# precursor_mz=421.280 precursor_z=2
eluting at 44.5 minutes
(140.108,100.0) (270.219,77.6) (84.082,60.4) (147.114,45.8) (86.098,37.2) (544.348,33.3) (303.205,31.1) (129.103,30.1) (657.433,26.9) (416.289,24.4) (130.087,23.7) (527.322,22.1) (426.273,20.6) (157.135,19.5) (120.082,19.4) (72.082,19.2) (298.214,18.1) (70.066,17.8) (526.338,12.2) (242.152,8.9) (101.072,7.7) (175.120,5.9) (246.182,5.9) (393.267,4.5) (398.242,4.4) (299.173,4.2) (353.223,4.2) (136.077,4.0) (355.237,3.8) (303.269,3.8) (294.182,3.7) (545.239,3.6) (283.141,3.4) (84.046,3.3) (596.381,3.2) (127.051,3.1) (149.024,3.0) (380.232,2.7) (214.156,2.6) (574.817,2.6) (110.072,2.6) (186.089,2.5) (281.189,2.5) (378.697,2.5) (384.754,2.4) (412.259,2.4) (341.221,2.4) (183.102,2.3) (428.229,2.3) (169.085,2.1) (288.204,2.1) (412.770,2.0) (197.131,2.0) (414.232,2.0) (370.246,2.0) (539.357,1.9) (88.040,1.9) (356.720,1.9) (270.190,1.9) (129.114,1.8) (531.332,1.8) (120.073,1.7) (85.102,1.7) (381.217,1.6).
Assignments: {"V immonium": 72.082, "Q-NH3 immonium": 84.046, "K-NH3 immonium": 84.082, "L/I immonium": 86.098, "Q immonium": 101.072, "y1-H2O": 129.103, "y1-NH3": 130.087, "y1": 147.114, "a1": 157.135, "internal-LQ-CO": 214.156, "internal-LQ": 242.152, "y2": 246.182, "a2": 270.219, "b2-NH3": 281.189, "b2": 298.214, "internal-QIG": 299.173, "y3": 303.205, "internal-LQI": 355.237, "internal-QIGV": 398.242, "internal-LQIG": 412.259, "p-NH3^2": 412.770, "y4": 416.289, "b3": 426.273, "y5-NH3": 527.322, "b4": 539.357, "y5": 544.348, "b5": 596.381, "y6": 657.433}
Proposed peptide: K(prop)LQIGVK (probable, 90%)
Modified residues: propionylation on K1
Monoisotopic mass: 840.5433 Da
Intensity explained: 70%
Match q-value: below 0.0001
Taxon: Homo sapiens
Order not fixed by the main ion series: none

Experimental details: Source species: Homo sapiens. Sample details: strain: U2OS; material: cells (histone gel bands from total extract). Protease: trypsin. MS/MS on Q Exactive HF, fragmentation by HCD.